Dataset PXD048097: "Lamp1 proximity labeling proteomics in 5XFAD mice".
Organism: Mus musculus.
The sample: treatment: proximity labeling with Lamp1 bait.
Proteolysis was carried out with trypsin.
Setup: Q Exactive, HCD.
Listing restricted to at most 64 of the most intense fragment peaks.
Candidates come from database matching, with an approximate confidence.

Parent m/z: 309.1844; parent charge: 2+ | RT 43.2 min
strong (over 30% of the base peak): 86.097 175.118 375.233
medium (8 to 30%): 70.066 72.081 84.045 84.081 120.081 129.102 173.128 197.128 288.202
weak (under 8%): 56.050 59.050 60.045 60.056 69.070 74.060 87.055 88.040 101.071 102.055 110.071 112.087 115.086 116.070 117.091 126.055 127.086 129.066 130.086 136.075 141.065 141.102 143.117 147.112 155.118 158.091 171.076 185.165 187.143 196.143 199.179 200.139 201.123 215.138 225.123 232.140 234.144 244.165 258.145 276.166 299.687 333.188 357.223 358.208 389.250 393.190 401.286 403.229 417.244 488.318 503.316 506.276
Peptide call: SIGAAAK, moderate
Precursor neutral mass: 616.354 Da
Assignments:
a1 60.045
immonium K-NH3 84.081
immonium L/I 86.097
y1-H2O 129.102
y1-NH3 130.086
y1 147.112
a2 173.128
y2-H2O 200.139
b2 201.123
b3 258.145
y5 417.244